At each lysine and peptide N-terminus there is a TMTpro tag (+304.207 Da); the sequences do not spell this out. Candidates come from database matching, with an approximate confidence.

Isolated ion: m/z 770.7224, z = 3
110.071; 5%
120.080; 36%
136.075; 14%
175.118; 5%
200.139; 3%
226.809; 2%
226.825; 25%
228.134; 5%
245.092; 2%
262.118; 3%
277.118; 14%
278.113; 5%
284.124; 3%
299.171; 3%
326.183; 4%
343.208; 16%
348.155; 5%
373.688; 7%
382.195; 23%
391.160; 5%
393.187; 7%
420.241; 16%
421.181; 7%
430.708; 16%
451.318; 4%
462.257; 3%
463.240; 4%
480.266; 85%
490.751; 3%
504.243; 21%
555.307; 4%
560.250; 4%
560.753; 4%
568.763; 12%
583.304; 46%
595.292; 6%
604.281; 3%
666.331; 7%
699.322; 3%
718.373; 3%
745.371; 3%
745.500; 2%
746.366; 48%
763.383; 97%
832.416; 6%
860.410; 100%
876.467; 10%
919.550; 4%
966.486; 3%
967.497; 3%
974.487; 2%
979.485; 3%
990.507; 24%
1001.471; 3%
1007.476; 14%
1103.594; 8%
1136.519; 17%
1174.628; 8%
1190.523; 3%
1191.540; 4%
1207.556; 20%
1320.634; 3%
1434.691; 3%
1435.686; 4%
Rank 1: DYYNFEALNIPADHPAR
Conf.: almost certain
Modifications: only the fixed ones
Share of listed intensity explained: 84%
Protein match: Phenylalanine--tRNA ligase alpha subunit (pheS, Q6MMJ2)
Taxon: Bdellovibrio bacteriovorus
Observed mass: 2309.145 Da
Residues whose order the peaks leave open: P15-A16
Fragment matches: 175.118: y_1; 343.208: y_3; 480.266: y_4; 595.292: y_5; 666.331: y_6; 763.383: y_7; 382.195: y_7++; 876.467: y_8; 990.507: y_9; 1103.594: y_10; 1174.628: y_11; 420.241: b_1; 583.304: b_2; 746.366: b_3; 860.410: b_4; 1007.476: b_5; 1136.519: b_6; 1207.556: b_7; 1320.634: b_8; 1434.691: b_9; 326.183: y_3-NH3; 462.257: y_4-H2O; 463.240: y_4-NH3; 745.371: y_7-H2O; 1190.523: b_7-NH3; 555.307: a_2; 718.373: a_3; 832.416: a_4; 979.485: a_5; 200.139: LN-CO internal; 228.134: LN internal; 262.118: NF internal; 277.118: FE internal; 278.113: YN internal; 284.124: PAD internal; 299.171: ALN internal; 348.155: FEA internal; 391.160: NFE internal; 421.181: PADH internal; 110.071: imm. H; 120.080: imm. F; 136.075: imm. Y; 1435.686: b_9 iso1

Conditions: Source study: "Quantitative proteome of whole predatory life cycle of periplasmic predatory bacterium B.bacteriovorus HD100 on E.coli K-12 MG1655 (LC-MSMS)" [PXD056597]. The biological material was derived from Bdellovibrio bacteriovorus HD100. Sample conditions: strain: HD100 and K-12 MG1655; material: cell pellet; genotype: wild type; medium: Ca/HEPES buffer. The protein sample was treated with trypsin for digestion. Spectrometer: Orbitrap Fusion Lumos.